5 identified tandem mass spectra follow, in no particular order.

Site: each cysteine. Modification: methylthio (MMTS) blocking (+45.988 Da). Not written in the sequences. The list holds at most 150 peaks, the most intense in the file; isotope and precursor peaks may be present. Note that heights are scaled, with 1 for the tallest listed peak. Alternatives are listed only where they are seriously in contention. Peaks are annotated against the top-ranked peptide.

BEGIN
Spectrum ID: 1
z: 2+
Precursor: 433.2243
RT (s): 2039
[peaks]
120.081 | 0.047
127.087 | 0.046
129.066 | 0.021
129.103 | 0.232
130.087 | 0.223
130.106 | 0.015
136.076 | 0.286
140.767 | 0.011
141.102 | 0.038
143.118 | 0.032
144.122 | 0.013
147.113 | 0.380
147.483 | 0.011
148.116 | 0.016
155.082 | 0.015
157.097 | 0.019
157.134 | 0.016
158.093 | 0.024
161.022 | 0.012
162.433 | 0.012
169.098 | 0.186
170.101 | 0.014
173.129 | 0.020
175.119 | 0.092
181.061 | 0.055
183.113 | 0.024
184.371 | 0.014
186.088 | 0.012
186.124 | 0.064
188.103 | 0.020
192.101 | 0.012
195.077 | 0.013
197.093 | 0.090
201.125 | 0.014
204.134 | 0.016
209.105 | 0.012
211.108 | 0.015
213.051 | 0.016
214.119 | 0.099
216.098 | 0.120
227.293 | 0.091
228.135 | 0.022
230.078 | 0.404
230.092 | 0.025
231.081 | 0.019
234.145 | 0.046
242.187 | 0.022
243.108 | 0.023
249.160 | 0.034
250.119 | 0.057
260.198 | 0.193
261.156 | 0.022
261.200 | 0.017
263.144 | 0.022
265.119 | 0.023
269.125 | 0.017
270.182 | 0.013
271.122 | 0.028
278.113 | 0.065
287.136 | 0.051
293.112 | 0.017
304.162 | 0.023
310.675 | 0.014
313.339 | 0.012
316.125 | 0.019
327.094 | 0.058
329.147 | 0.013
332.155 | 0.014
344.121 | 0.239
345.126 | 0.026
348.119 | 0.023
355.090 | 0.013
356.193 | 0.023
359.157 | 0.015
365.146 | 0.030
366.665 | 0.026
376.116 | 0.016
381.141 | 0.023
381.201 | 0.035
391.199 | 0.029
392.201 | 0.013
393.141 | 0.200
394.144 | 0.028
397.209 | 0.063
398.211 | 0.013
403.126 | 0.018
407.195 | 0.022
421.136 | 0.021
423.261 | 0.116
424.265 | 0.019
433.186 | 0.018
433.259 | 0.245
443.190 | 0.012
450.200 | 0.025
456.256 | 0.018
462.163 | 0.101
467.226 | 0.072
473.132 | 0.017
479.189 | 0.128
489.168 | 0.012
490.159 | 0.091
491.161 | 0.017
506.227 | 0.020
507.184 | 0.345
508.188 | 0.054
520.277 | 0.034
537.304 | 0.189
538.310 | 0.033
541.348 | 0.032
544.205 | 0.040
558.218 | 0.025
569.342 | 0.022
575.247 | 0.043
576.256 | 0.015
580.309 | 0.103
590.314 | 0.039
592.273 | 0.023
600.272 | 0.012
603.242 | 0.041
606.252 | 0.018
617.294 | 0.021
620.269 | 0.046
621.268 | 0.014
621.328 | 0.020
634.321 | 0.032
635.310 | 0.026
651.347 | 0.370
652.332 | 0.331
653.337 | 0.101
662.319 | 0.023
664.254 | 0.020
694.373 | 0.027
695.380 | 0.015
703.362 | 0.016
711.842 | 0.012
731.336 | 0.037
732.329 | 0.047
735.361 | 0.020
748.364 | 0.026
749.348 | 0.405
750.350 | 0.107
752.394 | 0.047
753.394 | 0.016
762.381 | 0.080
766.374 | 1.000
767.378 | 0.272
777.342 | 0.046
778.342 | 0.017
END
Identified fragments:
ion	m/z
y_1 +K	147.113
y_2 +I	260.198
y_3 +Y	423.261
y_4 +N	537.304
y_5 +D	652.332
y_6 +N	766.374
b_2 +VN	214.119
b_3 +D	329.147
b_4 +N	443.190
b_5 +Y	606.252
y_1-H2O	129.103
y_1-NH3	130.087
y_2-H2O	242.187
y_4-NH3	520.277
y_5-H2O	634.321
y_5-NH3	635.310
y_6-H2O	748.364
y_6-NH3	749.348
b_2-NH3	197.093
a_2	186.124
int. ND	230.078
int. NY-CO	250.119
int. NY	278.113
int. NDN	344.121
int. NYI	391.199
int. DNY	393.141
int. DNYI	506.227
int. NDNY	507.184
imm. Y	136.076
y_1-H2O isotope	130.106
y_1 isotope	148.116
int. ND isotope	231.081
y_2 isotope	261.200
int. NDN isotope	345.126
int. NYI isotope	392.201
int. DNY isotope	394.144
y_3 isotope	424.265
int. NDNY isotope	508.188
y_4 isotope	538.310
y_5 isotope	653.337
y_6-NH3 isotope	750.350
y_6 isotope	767.378
Possible peptides:
1. VNDNYIK [99%]

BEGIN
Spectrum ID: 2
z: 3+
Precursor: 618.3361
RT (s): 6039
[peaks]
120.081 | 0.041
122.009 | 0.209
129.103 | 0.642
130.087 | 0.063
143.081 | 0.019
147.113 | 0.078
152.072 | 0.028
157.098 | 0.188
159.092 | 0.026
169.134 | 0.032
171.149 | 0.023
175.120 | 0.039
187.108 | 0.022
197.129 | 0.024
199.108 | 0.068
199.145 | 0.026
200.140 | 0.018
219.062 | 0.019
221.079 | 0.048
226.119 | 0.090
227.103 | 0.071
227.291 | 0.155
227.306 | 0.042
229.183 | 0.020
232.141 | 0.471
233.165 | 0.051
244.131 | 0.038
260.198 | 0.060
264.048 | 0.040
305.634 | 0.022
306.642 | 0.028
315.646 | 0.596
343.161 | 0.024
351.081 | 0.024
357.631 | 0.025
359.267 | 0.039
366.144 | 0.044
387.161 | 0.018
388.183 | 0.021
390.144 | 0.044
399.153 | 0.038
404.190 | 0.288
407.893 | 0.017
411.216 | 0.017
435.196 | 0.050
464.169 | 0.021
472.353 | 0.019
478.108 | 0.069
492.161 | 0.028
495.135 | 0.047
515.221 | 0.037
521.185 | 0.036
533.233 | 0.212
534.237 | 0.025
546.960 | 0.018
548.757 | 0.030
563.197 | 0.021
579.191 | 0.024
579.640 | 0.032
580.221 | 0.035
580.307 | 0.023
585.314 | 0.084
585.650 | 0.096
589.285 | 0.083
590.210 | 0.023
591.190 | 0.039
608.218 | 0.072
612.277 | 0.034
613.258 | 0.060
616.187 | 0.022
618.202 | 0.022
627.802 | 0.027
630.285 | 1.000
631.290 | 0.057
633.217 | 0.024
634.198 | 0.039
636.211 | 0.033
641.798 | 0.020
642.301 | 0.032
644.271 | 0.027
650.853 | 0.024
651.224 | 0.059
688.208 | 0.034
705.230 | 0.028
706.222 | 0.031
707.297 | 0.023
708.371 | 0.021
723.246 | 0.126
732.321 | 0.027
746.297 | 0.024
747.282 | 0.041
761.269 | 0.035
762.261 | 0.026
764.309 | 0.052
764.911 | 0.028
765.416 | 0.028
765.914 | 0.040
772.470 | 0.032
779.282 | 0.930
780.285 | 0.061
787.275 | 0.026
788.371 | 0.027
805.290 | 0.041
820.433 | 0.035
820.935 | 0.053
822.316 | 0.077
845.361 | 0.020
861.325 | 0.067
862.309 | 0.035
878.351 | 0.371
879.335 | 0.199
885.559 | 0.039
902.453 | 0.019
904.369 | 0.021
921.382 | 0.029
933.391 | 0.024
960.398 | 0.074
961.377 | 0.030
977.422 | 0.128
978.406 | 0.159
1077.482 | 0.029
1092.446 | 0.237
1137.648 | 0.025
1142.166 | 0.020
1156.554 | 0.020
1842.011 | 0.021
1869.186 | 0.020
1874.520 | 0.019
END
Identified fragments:
ion	m/z
y_1 +K	147.113
y_2 +L	260.198
y_3 +V	359.267
y_4 +L	472.353
y_6 +NW	772.470
y_7 +L	885.559
y_9 +DH	1137.648
y_10²⁺ +Y	650.853
y_11²⁺ +D	708.371
y_12²⁺ +L	764.911
y_14³⁺ +PQ	585.314
b_2 +VP	197.129
y_1-H2O	129.103
y_1-NH3	130.087
y_13-NH3²⁺	820.433
b_10-H2O²⁺	589.285
a_2	169.134
imm. W	159.092
y_14³⁺ isotope	585.650
y_12²⁺ isotope	765.416
y_12²⁺ 2nd isotope	765.914
y_13-NH3²⁺ isotope	820.935
Possible peptides:
1. VPQLDYDHLNWLVLK [90%]

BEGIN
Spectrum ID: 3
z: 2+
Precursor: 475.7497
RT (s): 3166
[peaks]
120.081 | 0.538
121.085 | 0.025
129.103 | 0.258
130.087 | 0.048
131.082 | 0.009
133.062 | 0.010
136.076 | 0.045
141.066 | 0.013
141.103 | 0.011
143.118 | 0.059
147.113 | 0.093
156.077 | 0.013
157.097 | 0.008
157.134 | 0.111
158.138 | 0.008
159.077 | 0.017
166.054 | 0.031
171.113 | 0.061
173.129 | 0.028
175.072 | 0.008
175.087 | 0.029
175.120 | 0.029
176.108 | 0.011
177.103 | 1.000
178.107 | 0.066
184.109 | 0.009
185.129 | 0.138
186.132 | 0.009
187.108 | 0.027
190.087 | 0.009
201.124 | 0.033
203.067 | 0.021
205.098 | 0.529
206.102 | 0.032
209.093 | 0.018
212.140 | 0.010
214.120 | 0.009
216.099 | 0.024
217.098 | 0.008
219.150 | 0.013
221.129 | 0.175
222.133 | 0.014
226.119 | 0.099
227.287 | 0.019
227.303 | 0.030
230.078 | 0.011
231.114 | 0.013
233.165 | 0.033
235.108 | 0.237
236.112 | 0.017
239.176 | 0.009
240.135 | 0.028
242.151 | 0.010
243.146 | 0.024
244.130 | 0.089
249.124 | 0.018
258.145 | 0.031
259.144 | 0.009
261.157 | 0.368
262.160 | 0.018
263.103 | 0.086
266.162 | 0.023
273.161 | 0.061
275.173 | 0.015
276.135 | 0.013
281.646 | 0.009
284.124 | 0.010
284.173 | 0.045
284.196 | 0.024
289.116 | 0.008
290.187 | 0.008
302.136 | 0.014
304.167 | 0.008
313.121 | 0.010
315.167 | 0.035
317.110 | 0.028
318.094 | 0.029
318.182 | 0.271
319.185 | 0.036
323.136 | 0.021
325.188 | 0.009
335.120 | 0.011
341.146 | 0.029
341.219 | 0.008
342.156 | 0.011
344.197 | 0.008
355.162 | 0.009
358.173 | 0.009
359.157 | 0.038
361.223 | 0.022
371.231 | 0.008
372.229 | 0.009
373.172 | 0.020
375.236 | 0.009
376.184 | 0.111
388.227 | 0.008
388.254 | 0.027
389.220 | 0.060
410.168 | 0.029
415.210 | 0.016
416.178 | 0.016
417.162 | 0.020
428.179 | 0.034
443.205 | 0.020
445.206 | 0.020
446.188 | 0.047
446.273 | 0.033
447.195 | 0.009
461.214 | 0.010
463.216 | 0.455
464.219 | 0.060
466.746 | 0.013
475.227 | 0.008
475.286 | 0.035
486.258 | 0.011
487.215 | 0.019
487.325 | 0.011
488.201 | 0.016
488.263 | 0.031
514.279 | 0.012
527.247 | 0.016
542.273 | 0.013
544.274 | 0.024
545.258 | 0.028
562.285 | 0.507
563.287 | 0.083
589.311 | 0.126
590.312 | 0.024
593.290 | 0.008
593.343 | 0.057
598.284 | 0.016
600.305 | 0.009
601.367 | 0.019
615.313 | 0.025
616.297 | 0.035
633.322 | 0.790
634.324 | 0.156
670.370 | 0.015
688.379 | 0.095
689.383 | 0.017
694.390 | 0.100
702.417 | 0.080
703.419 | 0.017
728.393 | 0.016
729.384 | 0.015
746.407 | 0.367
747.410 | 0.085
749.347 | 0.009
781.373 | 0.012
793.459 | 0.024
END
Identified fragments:
ion	m/z
y_1 +K	147.113
y_2 +N	261.157
y_3 +D	376.184
y_4 +S	463.216
y_5 +V	562.285
y_5²⁺	281.646
y_6 +A	633.322
y_7 +L	746.407
b_2 +GF	205.098
b_3 +L	318.182
b_4 +A	389.220
y_1-H2O	129.103
y_1-NH3	130.087
y_2-H2O	243.146
y_2-NH3	244.130
y_3-H2O	358.173
y_3-NH3	359.157
y_4-H2O	445.206
y_4-NH3	446.188
y_5-H2O	544.274
y_5-NH3	545.258
y_6-H2O	615.313
y_6-NH3	616.297
y_7-H2O	728.393
y_7-NH3	729.384
a_2	177.103
a_3	290.187
a_4	361.223
parent-H2O²⁺	466.746
int. AV-CO	143.118
int. LA-CO	157.134
int. AV	171.113
int. SD-CO	175.072
int. LA	185.129
int. VS	187.108
int. SD	203.067
int. DN	230.078
int. AVS-H2O	240.135
int. AVS	258.145
int. VSD-H2O	284.124
int. LAV	284.196
int. VSD	302.136
int. SDN	317.110
int. LAVS	371.231
int. AVSD	373.172
int. VSDN	416.178
imm. F	120.081
imm. F isotope	121.085
int. LA-CO isotope	158.138
a_2 isotope	178.107
int. LA isotope	186.132
b_2 isotope	206.102
y_2 isotope	262.160
b_3 isotope	319.185
y_4-NH3 isotope	447.195
y_4 isotope	464.219
y_5 isotope	563.287
y_6 isotope	634.324
y_7 isotope	747.410
Possible peptides:
1. GFLAVSDNK [99%]

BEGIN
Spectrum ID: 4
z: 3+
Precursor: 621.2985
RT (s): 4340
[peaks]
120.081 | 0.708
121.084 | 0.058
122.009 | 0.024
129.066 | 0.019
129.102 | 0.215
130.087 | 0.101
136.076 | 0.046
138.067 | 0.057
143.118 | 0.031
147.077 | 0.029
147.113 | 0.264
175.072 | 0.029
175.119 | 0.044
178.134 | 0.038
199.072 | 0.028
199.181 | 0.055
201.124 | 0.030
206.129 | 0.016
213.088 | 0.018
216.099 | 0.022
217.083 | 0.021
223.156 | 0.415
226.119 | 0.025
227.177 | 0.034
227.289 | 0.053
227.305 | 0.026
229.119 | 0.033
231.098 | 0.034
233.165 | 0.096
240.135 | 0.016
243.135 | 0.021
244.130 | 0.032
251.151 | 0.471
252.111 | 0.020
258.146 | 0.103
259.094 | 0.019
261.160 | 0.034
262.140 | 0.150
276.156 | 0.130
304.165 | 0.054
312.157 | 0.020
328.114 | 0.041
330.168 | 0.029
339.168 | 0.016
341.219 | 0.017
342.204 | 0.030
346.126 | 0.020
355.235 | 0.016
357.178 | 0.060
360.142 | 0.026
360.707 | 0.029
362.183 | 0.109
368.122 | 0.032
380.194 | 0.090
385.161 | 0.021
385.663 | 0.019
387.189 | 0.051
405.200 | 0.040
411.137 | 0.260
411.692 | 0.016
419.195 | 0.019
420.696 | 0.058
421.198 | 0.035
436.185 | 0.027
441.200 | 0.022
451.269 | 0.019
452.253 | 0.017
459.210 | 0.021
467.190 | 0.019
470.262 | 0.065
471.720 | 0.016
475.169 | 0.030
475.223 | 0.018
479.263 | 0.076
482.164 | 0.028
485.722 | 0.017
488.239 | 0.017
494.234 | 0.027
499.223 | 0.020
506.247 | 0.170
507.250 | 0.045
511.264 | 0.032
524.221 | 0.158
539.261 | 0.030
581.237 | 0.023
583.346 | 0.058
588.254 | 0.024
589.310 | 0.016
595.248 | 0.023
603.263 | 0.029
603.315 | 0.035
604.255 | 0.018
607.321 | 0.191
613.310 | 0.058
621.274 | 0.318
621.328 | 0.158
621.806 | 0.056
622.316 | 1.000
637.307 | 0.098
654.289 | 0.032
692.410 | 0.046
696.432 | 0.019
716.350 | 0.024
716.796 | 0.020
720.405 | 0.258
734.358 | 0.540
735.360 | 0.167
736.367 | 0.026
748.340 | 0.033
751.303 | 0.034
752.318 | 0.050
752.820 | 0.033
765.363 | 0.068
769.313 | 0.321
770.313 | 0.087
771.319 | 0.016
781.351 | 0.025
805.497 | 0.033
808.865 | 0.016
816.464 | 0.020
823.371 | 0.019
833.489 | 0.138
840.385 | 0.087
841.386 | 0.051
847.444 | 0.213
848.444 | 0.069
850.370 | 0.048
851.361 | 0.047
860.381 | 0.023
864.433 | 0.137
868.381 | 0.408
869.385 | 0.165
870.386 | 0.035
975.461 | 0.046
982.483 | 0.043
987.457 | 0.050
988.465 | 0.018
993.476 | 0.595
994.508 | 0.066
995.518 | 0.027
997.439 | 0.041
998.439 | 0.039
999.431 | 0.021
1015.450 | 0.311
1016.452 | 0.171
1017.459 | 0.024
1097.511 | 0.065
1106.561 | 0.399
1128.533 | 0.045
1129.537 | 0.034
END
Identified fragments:
ion	m/z
y_1 +K	147.113
y_2 +E	276.156
y_3 +E	405.200
y_4 +T	506.247
y_6 +LD	734.358
y_7 +I	847.444
y_8 +F	994.508
b_2 +SS	175.072
b_5 +LNH	539.261
b_6 +D	654.289
b_7 +D	769.313
b_7²⁺	385.161
b_8 +V	868.381
b_9 +F	1015.450
b_10 +I	1128.533
y_1-H2O	129.102
y_1-NH3	130.087
y_2-H2O	258.146
y_3-H2O	387.189
y_4-H2O	488.239
y_5-H2O	603.263
y_6-H2O	716.350
b_7-H2O	751.303
b_8-H2O	850.370
b_8-NH3	851.361
b_9-H2O	997.439
b_9-H2O²⁺	499.223
a_2	147.077
a_5	511.264
a_8	840.385
a_9	987.457
int. LDT-H2O	312.157
int. DTE-H2O	328.114
int. LDT	330.168
int. ILD	342.204
int. DTE	346.126
int. TEE	360.142
int. HDD	368.122
int. LDTE	459.210
int. HDDV	467.190
int. DTEE	475.169
int. NHDD	482.164
imm. F	120.081
imm. F isotope	121.084
b_7²⁺ isotope	385.663
y_4 isotope	507.250
y_6 isotope	735.360
y_6 2nd isotope	736.367
b_7 isotope	770.313
b_7 2nd isotope	771.319
a_8 isotope	841.386
y_7 isotope	848.444
b_8 isotope	869.385
b_8 2nd isotope	870.386
a_9 isotope	988.465
y_8 isotope	995.518
b_9-H2O isotope	998.439
b_9 isotope	1016.452
b_9 2nd isotope	1017.459
b_10 isotope	1129.537
Possible peptides:
1. SSLNHDDVFILDTEEK [99%]

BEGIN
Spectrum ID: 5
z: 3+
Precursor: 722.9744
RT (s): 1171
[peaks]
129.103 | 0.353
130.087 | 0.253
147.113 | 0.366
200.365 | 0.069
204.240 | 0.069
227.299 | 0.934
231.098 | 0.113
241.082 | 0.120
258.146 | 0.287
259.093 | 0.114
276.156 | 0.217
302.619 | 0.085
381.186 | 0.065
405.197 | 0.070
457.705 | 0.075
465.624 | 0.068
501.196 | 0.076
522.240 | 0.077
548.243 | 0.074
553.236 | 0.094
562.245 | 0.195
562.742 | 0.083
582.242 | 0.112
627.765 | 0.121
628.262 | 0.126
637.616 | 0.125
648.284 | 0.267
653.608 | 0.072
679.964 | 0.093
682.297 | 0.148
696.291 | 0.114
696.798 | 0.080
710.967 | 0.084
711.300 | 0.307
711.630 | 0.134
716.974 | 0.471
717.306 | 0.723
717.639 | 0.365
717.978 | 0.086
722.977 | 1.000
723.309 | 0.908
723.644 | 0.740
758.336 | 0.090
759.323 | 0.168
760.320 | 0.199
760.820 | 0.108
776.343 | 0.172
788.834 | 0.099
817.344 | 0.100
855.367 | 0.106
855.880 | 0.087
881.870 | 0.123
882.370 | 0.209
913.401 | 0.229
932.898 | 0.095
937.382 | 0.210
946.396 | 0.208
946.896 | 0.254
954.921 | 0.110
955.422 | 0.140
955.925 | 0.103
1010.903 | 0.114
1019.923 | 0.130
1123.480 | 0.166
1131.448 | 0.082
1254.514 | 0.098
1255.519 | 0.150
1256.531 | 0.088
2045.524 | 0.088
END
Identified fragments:
ion	m/z
y_1 +K	147.113
y_2 +E	276.156
y_3 +E	405.197
y_6 +GGE	648.284
y_7 +Q	776.343
y_8 +H	913.401
y_14²⁺	855.367
y_16²⁺ +AQ	954.921
y_17³⁺ +E	679.964
b_2 +EE	259.093
b_9	1123.480
b_9²⁺	562.245
b_10 +M	1254.514
b_10²⁺	627.765
b_11²⁺ +H	696.291
b_12²⁺ +Q	760.320
b_13²⁺ +G	788.834
b_14²⁺ +G	817.344
b_15²⁺ +E	881.870
b_16²⁺ +E	946.396
b_17²⁺ +E	1010.903
y_1-H2O	129.103
y_1-NH3	130.087
y_2-H2O	258.146
y_7-H2O	758.336
y_7-NH3	759.323
b_2-H2O	241.082
b_9-H2O²⁺	553.236
b_16-H2O²⁺	937.382
a_2	231.098
parent-H2O³⁺	716.974
parent-NH3³⁺	717.306
parent³⁺	722.977
b_9²⁺ isotope	562.742
b_10²⁺ isotope	628.262
b_11²⁺ isotope	696.798
parent-NH3³⁺ isotope	717.639
parent-NH3³⁺ 2nd isotope	717.978
parent³⁺ isotope	723.309
parent³⁺ 2nd isotope	723.644
b_12²⁺ isotope	760.820
b_15²⁺ isotope	882.370
b_16²⁺ isotope	946.896
y_16²⁺ isotope	955.422
y_16²⁺ 2nd isotope	955.925
b_10 isotope	1255.519
b_10 2nd isotope	1256.531
Possible peptides:
1. EEAQHRDQEMHQGGEEEK [99%]

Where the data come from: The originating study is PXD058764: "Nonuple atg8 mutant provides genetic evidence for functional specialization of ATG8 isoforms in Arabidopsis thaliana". The sample was taken from Arabidopsis thaliana. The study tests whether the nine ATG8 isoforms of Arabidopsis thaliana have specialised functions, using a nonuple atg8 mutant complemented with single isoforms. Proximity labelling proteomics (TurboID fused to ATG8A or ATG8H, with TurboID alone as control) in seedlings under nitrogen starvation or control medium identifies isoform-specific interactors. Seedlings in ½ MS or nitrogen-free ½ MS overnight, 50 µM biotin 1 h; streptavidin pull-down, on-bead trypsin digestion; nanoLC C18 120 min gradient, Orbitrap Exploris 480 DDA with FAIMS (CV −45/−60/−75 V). Sample details: strain: Col-0; material: seedlings, 7-day-old; extract: streptavidin pull-down of biotinylated proteins, on-bead trypsin digest. Proteins were subjected to digestion with trypsin. How were the spectra acquired? On Orbitrap Exploris 480, using HCD.